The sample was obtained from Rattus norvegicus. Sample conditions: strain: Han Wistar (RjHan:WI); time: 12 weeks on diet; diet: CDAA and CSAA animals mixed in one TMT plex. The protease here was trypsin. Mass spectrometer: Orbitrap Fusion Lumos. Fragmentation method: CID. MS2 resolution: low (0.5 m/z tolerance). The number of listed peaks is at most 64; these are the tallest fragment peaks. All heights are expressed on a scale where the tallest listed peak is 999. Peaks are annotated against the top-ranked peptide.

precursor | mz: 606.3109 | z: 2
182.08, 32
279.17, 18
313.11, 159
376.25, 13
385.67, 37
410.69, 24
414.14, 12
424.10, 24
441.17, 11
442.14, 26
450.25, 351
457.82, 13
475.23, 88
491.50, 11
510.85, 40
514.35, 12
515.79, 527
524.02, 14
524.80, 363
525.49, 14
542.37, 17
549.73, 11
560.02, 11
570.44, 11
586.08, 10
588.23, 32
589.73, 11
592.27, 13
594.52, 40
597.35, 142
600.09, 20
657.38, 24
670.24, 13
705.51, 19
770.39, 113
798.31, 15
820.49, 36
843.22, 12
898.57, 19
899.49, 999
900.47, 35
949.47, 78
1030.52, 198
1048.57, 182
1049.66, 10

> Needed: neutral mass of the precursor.
It is 1210.607 Da, since (m/z − 1.00728) × 2 gives that value.

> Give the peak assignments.
182.08 y1, 313.11 y2, 442.14 y3, 657.38 b4, 770.39 b5, 899.49 b6, 1030.52 b7, 424.10 y3-H2O, 597.35 precursor-H2O^2, 900.47 b6 isotope

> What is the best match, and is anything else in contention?
(tmt)-IAQDLEMY (99%)